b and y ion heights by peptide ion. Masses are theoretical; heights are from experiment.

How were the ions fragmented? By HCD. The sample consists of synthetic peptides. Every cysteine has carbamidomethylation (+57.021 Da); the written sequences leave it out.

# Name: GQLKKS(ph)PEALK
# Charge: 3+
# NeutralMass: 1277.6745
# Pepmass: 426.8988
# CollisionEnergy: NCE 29
m/e;Relative intensity;Ion
147.113;65;y1+
186.087;100;b2+
260.197;22;y2+
279.168;80;y5++
299.171;20;b3+
331.234;32;y3+
361.683;12;b6++
426.715;64;y7++
460.277;21;y4+
474.731;4;b8++
490.762;37;y8++
510.250;16;b9++
547.305;56;y9++
555.361;38;b5+
557.329;97;y5+
566.792;7;b10++
724.328;7;y6+
852.423;12;y7+

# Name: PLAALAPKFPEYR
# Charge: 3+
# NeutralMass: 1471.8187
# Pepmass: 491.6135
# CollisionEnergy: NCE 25
m/e;Relative intensity;Ion
175.119;2;y1+
211.144;23;b2+
282.181;10;b3+
282.642;7;y4++
338.182;18;y2+
353.218;8;b4+
356.177;7;y5++
381.747;1;b8++
420.224;1;y6++
455.281;7;b9++
466.302;8;b5+
467.225;2;y3+
468.751;20;y7++
504.269;8;y8++
537.340;15;b6+
560.811;7;y9++
564.278;37;y4+
568.329;4;b11++
596.330;14;y10++
631.848;100;y11++
634.392;1;b7+
688.390;44;y12++
711.346;17;y5+
762.487;2;b8+
839.441;3;y6+
909.556;1;b9+
936.494;12;y7+
1007.531;2;y8+

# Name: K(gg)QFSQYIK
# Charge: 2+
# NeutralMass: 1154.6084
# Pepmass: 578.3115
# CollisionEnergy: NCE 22
m/e;Relative intensity;Ion
147.113;38;y1+
260.197;15;y2+
371.204;44;b2+
423.260;12;y3+
518.272;17;b3+
638.351;30;y5+
733.363;9;b5+
785.419;100;y6+
896.426;24;b6+
913.478;13;y7+
1009.510;46;b7+

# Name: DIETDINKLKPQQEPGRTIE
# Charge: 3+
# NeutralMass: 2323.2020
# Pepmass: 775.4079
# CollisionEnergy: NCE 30
m/e;Relative intensity;Ion
148.060;40;y1+
229.118;100;b2+
261.145;13;y2+
358.161;47;b3+
459.209;7;b4+
574.235;20;b5+
577.794;67;y10++
634.348;13;b11++
641.841;27;y11++
672.367;93;y6+
687.320;13;b6+
698.378;20;b12++
762.431;27;y13++
801.410;27;y7+
819.452;67;y14++
875.994;40;y15++
929.457;20;b8+
933.508;47;y16++
984.031;100;y17++
1042.542;13;b9+
1048.553;73;y18++
1057.527;13;y9+
1154.580;87;y10+
1282.675;20;y11+

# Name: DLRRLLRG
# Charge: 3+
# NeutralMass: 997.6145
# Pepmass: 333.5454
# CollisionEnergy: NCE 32
m/e;Relative intensity;Ion
232.140;25;y2+
271.164;25;b4++
307.708;50;y5++
327.706;6;b5++
345.224;100;y3+
384.248;12;b6++
385.219;6;b3+
458.309;62;y4+

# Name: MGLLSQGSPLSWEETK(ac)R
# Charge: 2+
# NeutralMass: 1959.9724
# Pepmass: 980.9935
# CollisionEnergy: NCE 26
m/e;Relative intensity;Ion
175.119;7;y1+
302.153;37;b3+
415.237;7;b4+
446.272;6;y3+
575.315;7;y4+
704.357;19;y5+
773.878;7;y13++
774.381;7;b8+
830.420;6;y14++
890.437;9;y6+
977.469;17;y7+
1187.605;100;y9+
1274.638;16;y10+
1331.659;58;y11+
1459.718;21;y12+
1546.750;31;y13+

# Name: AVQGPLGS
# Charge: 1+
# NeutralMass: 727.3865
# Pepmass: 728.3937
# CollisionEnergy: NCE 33
m/e;Relative intensity;Ion
171.113;25;b2+
276.155;12;y3+
299.171;39;b3+
356.193;22;b4+
373.208;100;y4+
430.230;76;y5+
453.246;9;b5+
558.288;19;y6+
623.351;8;b7+

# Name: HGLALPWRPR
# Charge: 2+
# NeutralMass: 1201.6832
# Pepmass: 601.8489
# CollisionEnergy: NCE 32
m/e;Relative intensity;Ion
175.119;20;y1+
195.088;79;b2+
272.172;29;y2+
308.172;43;b3+
356.206;3;y5++
379.209;71;b4+
412.748;2;y6++
428.273;3;y3+
448.267;2;y7++
466.267;2;b8++
492.293;68;b5+
504.809;10;y8++
514.793;4;b9++
533.319;31;y9++
589.346;2;b6+
614.352;4;y4+
711.405;100;y5+
775.425;3;b7+
824.489;23;y6+
895.526;31;y7+
931.526;12;b8+
1008.610;19;y8+
1028.579;4;b9+
1065.632;30;y9+